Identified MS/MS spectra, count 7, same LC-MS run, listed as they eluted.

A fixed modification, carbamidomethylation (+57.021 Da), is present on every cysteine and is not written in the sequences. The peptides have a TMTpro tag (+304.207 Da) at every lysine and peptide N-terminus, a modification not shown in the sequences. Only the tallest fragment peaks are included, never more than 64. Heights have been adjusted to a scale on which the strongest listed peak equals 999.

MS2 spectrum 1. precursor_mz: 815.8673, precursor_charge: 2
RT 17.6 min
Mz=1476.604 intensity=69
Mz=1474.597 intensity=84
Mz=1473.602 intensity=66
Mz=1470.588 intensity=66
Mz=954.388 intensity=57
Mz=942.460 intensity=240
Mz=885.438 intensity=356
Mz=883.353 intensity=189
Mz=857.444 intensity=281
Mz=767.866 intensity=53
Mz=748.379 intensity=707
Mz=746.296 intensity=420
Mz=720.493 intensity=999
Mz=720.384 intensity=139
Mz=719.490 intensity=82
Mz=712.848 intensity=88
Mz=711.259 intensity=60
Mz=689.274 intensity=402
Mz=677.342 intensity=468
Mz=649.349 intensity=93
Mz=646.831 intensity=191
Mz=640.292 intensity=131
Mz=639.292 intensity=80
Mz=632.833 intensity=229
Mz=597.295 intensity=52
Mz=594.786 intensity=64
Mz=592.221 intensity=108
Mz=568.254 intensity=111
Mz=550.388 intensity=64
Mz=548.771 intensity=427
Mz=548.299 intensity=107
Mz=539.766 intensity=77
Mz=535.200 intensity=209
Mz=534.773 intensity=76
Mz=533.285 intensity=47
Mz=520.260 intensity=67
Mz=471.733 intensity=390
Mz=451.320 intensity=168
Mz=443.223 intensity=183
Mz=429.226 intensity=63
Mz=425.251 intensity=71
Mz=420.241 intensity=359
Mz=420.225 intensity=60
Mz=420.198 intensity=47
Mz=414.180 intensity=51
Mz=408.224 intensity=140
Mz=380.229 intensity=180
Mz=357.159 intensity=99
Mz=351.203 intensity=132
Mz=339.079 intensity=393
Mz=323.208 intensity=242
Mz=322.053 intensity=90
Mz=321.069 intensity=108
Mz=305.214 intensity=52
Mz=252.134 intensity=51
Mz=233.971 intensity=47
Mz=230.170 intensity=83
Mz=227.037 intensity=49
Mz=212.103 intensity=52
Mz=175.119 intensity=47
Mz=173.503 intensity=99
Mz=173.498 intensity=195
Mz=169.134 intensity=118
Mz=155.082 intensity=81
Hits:
1. DQEAHGPGPVCC, near certain
Mods: only the fixed ones
Elemental formula: C60[13C]7H104N18[15N]2O23S2
Calculated mass: 1629.7200 Da
Mass error: +0.0 ppm
Bonds covered: 10 of 11
Organism: Rattus norvegicus
Identified fragments:
- GP internal, 155.08
- GPG internal, 212.10
- PGP internal, 252.13
- whole tag, 305.21
- y2-18, 321.07
- y2, 339.08
- PGPV internal, 351.20
- PVC internal, 357.16
- GPVC internal, 414.18
- b1, 420.24
- b6^2, 471.73
- b7^2, 520.26
- y4, 535.20
- b8-18^2, 539.77
- b2, 548.30
- b8^2, 548.77
- y5, 592.22
- b9^2, 597.30
- b10^2, 646.83
- a3, 649.35
- b3, 677.34
- y6, 689.27
- a4, 720.38
- y7, 746.30
- b4, 748.38
- a5, 857.44
- y8, 883.35
- b5, 885.44
- b6, 942.46
- y9, 954.39

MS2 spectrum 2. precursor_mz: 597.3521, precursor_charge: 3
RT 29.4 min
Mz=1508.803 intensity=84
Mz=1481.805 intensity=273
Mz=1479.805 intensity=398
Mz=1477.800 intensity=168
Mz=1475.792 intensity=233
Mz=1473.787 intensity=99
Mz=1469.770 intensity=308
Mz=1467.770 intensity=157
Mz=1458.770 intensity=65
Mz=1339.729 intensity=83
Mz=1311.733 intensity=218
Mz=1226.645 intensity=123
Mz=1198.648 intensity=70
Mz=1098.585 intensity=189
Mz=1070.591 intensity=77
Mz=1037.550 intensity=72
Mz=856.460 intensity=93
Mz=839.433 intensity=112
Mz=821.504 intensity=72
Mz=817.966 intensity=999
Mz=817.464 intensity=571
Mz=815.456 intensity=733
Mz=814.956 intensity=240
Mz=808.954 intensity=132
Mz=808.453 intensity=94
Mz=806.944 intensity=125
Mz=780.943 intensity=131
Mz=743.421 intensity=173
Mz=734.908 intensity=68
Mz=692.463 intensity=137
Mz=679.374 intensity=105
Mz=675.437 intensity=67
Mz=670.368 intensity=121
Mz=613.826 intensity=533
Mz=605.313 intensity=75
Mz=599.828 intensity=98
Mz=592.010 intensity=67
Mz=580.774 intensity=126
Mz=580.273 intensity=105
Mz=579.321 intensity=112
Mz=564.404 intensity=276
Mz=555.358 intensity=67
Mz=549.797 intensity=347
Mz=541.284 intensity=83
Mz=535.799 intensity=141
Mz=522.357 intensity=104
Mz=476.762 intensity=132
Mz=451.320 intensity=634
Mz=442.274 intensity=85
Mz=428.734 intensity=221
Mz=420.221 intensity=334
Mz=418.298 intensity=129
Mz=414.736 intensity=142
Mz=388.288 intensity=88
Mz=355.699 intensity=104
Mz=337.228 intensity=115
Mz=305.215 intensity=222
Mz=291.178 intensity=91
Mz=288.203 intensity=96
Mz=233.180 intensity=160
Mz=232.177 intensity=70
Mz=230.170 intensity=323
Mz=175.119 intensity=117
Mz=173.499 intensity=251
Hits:
1. HREELEQLK, near certain
Mods: only the fixed ones
Elemental formula: C66[13C]14H134N18[15N]4O23
Calculated mass: 1789.0343 Da
Mass error: +0.1 ppm
Bonds covered: 6 of 8
Identified fragments:
- b2-17^2, 291.18
- whole tag, 305.22
- b3-17^2, 355.70
- b4-17^2, 420.22
- b4^2, 428.73
- b1, 442.27
- y1, 451.32
- b5-17^2, 476.76
- b6-17^2, 541.28
- b6^2, 549.80
- y2, 564.40
- b7-17^2, 605.31
- b7^2, 613.83
- b8^2, 670.37
- y3-17, 675.44
- y3, 692.46
- y4, 821.50
- b4-17, 839.43
- b4, 856.46
- a6, 1070.59
- b6, 1098.59
- a7, 1198.65
- b7, 1226.65
- a8, 1311.73
- b8, 1339.73

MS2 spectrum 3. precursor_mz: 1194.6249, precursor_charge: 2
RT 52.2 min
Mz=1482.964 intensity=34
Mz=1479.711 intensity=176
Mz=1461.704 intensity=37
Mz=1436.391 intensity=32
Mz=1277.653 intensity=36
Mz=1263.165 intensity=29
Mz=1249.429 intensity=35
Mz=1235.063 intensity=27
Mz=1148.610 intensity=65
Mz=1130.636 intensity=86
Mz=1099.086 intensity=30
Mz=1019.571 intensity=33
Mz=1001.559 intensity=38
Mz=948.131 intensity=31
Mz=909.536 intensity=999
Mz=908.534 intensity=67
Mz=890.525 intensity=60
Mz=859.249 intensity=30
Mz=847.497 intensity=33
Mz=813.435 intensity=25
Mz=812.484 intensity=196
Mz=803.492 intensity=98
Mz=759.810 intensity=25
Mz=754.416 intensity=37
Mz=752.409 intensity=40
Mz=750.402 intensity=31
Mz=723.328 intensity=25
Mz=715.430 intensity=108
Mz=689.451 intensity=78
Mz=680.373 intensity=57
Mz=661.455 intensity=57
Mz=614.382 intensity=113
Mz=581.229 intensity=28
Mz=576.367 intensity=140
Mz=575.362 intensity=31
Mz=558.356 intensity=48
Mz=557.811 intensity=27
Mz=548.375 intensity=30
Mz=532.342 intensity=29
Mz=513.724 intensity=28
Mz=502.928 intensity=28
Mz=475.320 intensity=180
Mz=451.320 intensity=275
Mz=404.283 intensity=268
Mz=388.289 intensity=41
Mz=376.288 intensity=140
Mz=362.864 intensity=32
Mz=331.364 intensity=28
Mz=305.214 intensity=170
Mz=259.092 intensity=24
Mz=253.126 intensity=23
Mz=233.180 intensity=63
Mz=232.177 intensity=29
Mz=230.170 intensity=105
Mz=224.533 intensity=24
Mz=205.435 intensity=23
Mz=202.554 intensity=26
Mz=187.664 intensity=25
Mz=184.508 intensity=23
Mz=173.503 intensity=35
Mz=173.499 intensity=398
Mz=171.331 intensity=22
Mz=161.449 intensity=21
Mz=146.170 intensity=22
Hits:
1. VATLNSEEESDPPTYK, near certain
Mods: only the fixed ones
Elemental formula: C92[13C]14H168N20[15N]4O37
Calculated mass: 2387.2353 Da
Mass error: -0.0 ppm
Bonds covered: 14 of 15
Organism: Rattus norvegicus
Identified fragments:
- EE internal, 259.09
- whole tag, 305.21
- a1, 376.29
- b1, 404.28
- y1, 451.32
- b2, 475.32
- a3, 548.38
- b3-18, 558.36
- b3, 576.37
- y2, 614.38
- a4, 661.46
- b4, 689.45
- y3, 715.43
- b5, 803.49
- y4, 812.48
- b6, 890.53
- y5, 909.54
- b7-18, 1001.56
- b7, 1019.57
- b8, 1148.61
- b9, 1277.65
- b11-18, 1461.70
- b11, 1479.71

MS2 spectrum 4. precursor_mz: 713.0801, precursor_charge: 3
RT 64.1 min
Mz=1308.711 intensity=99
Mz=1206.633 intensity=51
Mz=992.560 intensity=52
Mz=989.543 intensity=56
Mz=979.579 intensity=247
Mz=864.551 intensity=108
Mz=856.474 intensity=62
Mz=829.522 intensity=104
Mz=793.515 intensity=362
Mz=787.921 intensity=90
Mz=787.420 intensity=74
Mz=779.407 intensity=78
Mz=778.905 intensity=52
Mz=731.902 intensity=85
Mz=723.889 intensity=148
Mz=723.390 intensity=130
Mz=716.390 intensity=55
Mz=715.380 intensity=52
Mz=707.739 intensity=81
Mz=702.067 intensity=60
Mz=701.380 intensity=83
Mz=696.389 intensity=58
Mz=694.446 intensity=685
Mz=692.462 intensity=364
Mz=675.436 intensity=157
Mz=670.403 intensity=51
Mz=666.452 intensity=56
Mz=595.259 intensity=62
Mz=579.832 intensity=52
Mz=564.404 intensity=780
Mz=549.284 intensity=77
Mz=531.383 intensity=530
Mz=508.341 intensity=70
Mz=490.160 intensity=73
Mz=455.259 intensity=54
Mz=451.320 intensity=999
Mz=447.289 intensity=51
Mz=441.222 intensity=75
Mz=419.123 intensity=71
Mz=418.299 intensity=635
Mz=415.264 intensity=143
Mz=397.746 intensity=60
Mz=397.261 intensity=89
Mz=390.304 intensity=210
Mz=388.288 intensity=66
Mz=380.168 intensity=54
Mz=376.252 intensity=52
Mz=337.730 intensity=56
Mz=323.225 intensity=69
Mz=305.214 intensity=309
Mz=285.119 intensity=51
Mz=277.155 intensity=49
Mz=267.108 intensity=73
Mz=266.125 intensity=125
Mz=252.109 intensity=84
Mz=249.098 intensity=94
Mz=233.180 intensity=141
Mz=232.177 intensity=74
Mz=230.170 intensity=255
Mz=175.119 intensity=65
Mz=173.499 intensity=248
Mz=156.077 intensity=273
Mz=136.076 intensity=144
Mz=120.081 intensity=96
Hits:
1. LLYVADTNNHQIK, near certain
Mods: only the fixed ones
Elemental formula: C84[13C]14H159N21[15N]4O27
Calculated mass: 2136.2188 Da
Mass error: -0.2 ppm
Bonds covered: 10 of 12
Organism: Rattus norvegicus
Identified fragments:
- Y immonium, 136.08
- NH internal, 252.11
- HQ internal, 266.13
- LY internal, 277.16
- whole tag, 305.21
- NHQ internal, 380.17
- a1, 390.30
- y4^2, 415.26
- b1, 418.30
- y1, 451.32
- b2, 531.38
- y2, 564.40
- y7^2, 579.83
- a3, 666.45
- y3-17, 675.44
- y3, 692.46
- b3, 694.45
- b10^2, 723.39
- b10^2 13C, 723.89
- b11-17^2, 778.91
- b11-17^2 13C, 779.41
- b11^2, 787.42
- b11^2 13C, 787.92
- b4, 793.52
- y4, 829.52
- b5, 864.55
- b6, 979.58
- b9, 1308.71

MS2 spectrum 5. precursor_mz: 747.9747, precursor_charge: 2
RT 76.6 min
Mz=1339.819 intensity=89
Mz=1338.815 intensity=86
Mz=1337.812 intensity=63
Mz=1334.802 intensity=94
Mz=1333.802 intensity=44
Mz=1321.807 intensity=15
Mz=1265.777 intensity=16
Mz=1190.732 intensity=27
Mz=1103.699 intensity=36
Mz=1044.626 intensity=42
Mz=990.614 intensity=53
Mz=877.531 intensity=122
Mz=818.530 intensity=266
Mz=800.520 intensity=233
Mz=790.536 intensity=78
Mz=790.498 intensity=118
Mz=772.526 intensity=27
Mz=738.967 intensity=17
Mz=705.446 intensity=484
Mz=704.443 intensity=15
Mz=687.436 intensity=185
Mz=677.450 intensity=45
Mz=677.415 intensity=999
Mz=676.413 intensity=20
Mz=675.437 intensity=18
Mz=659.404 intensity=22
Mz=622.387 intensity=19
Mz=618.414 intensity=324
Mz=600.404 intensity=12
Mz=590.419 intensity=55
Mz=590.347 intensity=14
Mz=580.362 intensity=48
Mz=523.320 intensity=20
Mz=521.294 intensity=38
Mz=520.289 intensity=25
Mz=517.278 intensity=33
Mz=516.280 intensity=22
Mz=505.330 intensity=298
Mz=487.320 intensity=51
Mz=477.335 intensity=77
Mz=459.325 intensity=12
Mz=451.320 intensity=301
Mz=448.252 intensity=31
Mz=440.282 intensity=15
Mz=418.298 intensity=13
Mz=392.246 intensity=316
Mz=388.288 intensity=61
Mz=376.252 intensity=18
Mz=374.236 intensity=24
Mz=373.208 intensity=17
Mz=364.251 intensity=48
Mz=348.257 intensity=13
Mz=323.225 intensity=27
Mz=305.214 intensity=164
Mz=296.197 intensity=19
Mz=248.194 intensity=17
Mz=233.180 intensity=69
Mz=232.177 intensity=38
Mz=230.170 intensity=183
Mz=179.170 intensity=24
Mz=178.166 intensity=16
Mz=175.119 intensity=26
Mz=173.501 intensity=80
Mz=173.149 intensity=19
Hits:
1. SLLSLPEK, near certain
Mods: only the fixed ones
Elemental formula: C56[13C]14H121N11[15N]4O19
Calculated mass: 1493.9314 Da
Mass error: +2.3 ppm
Bonds covered: 7 of 7
Organism: Rattus norvegicus
Identified fragments:
- whole tag, 305.21
- a1, 364.25
- b1, 392.25
- y1, 451.32
- a2, 477.34
- b2-18, 487.32
- b2, 505.33
- y2, 580.36
- a3, 590.42
- b3-18, 600.40
- b3, 618.41
- y3-18, 659.40
- y3, 677.42
- a4, 677.45
- b4-18, 687.44
- b4, 705.45
- parent-18^2, 738.97
- y4, 790.50
- a5, 790.54
- b5-18, 800.52
- b5, 818.53
- y5, 877.53
- y6, 990.61
- b7, 1044.63
- y7, 1103.70

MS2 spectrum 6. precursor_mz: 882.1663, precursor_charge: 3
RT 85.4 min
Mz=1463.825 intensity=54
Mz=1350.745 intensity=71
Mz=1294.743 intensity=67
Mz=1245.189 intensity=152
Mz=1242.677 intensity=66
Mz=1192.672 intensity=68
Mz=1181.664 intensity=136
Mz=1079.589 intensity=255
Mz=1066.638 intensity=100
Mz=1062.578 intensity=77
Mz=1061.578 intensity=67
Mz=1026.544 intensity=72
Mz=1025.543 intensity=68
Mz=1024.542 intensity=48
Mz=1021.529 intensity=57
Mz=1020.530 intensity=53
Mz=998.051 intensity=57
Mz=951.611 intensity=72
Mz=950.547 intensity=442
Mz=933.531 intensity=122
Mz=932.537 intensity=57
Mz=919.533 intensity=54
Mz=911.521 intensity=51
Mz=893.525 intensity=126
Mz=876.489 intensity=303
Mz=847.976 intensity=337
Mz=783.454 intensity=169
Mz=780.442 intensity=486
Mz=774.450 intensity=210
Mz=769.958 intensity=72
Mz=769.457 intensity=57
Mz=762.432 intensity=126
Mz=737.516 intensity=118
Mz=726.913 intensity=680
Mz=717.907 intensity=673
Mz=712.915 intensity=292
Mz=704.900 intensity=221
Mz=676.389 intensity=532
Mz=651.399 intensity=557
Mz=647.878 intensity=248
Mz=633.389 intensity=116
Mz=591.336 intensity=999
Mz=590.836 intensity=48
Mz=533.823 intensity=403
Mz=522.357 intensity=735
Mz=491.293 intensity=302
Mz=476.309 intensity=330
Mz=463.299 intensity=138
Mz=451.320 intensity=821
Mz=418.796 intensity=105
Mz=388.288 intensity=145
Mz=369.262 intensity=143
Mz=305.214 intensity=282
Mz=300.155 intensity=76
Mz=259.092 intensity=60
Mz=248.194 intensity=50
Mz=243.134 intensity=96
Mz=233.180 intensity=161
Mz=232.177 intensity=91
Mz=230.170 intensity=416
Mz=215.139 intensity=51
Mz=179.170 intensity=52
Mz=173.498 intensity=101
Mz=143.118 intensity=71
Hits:
1. KVDDDLGTIEGLEEAK, near certain
Mods: only the fixed ones
Elemental formula: C97[13C]21H197N21[15N]6O39
Calculated mass: 2643.4789 Da
Mass error: -0.7 ppm
Bonds covered: 15 of 15
Organism: Rattus norvegicus
Identified fragments:
- TI internal, 215.14
- IE internal, 243.13
- EE internal, 259.09
- IEG internal, 300.16
- whole tag, 305.21
- b1^2, 369.26
- b2^2, 418.80
- y1, 451.32
- b3^2, 476.31
- y2, 522.36
- b4^2, 533.82
- b5^2, 591.34
- y3-18, 633.39
- b6^2, 647.88
- y3, 651.40
- b7^2, 676.39
- b8-18^2, 717.91
- b8^2, 726.91
- b1, 737.52
- y4-18, 762.43
- b9-18^2, 774.45
- y4, 780.44
- b9^2, 783.45
- b10^2, 847.98
- b11^2, 876.49
- y5, 893.53
- y6-18, 932.54
- y6, 950.55
- b3, 951.61
- y7-18, 1061.58
- y7-18 13C, 1062.58
- b4, 1066.64
- y7, 1079.59
- b5, 1181.66
- y8, 1192.67
- b6, 1294.74
- y10, 1350.75
- y11, 1463.83

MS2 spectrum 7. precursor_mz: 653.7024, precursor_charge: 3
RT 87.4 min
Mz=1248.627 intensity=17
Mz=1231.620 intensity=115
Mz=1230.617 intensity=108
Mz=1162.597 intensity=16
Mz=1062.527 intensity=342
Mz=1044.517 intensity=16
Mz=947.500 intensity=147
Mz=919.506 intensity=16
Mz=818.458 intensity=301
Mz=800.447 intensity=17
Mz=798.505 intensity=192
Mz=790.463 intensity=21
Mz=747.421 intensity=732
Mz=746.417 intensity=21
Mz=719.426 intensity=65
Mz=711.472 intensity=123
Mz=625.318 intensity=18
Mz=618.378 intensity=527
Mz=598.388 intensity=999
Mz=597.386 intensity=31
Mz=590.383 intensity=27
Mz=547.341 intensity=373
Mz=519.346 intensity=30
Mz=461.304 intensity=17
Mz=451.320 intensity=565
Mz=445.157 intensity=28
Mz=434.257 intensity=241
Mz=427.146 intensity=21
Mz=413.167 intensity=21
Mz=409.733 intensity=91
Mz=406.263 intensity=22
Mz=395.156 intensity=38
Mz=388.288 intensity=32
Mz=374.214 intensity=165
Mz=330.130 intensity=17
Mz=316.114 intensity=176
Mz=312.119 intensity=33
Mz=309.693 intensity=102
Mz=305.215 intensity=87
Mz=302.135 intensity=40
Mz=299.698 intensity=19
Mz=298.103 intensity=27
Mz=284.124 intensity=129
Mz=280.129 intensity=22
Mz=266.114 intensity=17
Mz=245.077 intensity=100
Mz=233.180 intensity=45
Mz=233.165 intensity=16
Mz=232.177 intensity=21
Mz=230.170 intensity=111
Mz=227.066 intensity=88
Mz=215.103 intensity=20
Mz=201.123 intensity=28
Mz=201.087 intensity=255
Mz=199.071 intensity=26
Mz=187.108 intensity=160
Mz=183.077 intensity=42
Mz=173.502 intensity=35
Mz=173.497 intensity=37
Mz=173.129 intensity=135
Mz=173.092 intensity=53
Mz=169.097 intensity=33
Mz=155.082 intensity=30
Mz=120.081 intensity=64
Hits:
1. ELAEAEDVSIFK, near certain
Mods: only the fixed ones
Elemental formula: C76[13C]14H145N15[15N]4O28
Calculated mass: 1958.0858 Da
Mass error: -0.2 ppm
Bonds covered: 11 of 11
Identified fragments:
- F immonium, 120.08
- VS-18 internal, 169.10
- AE-28 internal, 173.09
- SI-28 internal, 173.13
- AE-18 internal, 183.08
- VS internal, 187.11
- AE internal, 201.09
- SI internal, 201.12
- DV internal, 215.10
- ED-18 internal, 227.07
- ED internal, 245.08
- DVS-18 internal, 284.12
- AED-18 internal, 298.10
- y2^2, 299.70
- DVS internal, 302.14
- whole tag, 305.22
- EAE-18 internal, 312.12
- AED internal, 316.11
- EAE internal, 330.13
- a1, 406.26
- b1, 434.26
- EAED internal, 445.16
- y1, 451.32
- a2, 519.35
- b2, 547.34
- a3, 590.38
- y2, 598.39
- b3, 618.38
- y3, 711.47
- a4, 719.43
- b4, 747.42
- a5, 790.46
- y4, 798.51
- b5-18, 800.45
- b5, 818.46
- a6, 919.51
- b6, 947.50
- b7-18, 1044.52
- b7, 1062.53
- b9-18, 1230.62
- b9-18 13C, 1231.62
- b9, 1248.63

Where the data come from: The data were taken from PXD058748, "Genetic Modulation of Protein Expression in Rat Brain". Biological source: Rattus norvegicus. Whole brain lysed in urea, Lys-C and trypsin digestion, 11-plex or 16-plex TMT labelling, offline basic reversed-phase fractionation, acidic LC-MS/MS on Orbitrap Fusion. The sample: material: whole brain. The enzyme used for digestion was trypsin. Acquisition: HCD on Orbitrap Fusion.